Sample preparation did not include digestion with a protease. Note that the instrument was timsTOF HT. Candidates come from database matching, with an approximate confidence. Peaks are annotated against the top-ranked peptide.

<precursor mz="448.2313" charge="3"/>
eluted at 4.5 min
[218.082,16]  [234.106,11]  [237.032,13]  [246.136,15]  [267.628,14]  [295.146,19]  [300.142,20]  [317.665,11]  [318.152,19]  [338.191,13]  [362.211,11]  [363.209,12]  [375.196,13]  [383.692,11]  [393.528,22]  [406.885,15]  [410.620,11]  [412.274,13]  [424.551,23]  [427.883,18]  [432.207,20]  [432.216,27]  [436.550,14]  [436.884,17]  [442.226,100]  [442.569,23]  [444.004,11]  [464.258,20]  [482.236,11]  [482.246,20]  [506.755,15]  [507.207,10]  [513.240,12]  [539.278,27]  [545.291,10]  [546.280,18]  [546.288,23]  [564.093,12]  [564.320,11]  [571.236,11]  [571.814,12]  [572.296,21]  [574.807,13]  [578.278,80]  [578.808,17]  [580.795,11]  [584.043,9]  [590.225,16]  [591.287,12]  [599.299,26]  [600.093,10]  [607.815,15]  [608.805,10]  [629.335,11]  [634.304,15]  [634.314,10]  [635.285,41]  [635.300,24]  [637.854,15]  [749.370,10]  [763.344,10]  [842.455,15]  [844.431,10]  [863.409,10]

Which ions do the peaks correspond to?
234.106: y2
362.211: y3
578.278: y5
539.278: y9++
607.815: y10++
599.299: y10-NH3++
267.628: b4-NH3++
634.304: b5-H2O
635.285: b5-NH3
318.152: b5-NH3++
863.409: b7-NH3
432.207: b7-NH3++
482.236: b8-H2O++
546.280: b9-H2O++
442.226: precursor-H2O+++

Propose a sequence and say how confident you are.
QHRETLDTKSQ
Confidence: fairly high
Other possibilities: none

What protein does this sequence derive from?
3 beta-hydroxysteroid dehydrogenase/Delta 5-->4-isomerase type 2 (Hsd3b2, P26149), residues 363 to 373; the same sequence is also encoded elsewhere (other genes: 2).

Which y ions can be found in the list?
y2, y3, y5, y9 and y10.